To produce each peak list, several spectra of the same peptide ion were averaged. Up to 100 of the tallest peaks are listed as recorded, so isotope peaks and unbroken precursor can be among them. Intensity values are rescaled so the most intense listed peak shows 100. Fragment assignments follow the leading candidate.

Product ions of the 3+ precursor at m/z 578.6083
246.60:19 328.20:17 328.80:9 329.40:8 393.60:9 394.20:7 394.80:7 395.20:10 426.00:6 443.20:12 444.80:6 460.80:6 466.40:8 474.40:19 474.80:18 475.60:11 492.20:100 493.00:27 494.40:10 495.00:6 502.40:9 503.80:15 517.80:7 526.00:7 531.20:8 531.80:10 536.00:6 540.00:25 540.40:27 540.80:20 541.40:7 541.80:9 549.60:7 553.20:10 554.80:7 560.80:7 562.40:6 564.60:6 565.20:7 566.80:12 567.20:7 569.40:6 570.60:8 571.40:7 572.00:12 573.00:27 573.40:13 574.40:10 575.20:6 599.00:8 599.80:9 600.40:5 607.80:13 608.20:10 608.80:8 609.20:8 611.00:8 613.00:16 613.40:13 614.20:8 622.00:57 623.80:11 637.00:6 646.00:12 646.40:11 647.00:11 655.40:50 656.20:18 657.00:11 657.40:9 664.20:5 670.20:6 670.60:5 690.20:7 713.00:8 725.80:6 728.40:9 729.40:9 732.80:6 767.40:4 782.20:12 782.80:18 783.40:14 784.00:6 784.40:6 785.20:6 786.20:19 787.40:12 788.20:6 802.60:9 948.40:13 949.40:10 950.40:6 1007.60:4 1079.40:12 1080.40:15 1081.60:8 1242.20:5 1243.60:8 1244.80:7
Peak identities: 395.20 -> y3 +GYR | 492.20 -> y4 +P | 246.60 -> y4(2+) | 655.40 -> y5 +Y | 328.20 -> y5(2+) | 786.20 -> y6 +M | 503.80 -> y8(2+) +GY | 553.20 -> y9(2+) +V | 646.40 -> y10(2+) +W | 782.80 -> y13(2+) +NGT | 443.20 -> b5 | 728.40 -> b7 +WV | 948.40 -> b9 +GY | 474.80 -> b9(2+) | 1079.40 -> b10 +M | 540.40 -> b10(2+) | 622.00 -> b11(2+) +Y | 393.60 -> y6(2+) or b8(2+)
Candidate sequences:
1. AVNGTWVGYMYPGYR (confidence 0.99)
Formula: C81H112N20O21S
Monoisotopic mass: 1732.8032 Da
Share of listed intensity explained: 36%
Cleavages seen: 8 of 14

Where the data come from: This one is from Danio rerio. Note that fragmentation was by CID. Fragment m/z values are accurate only to about 0.5.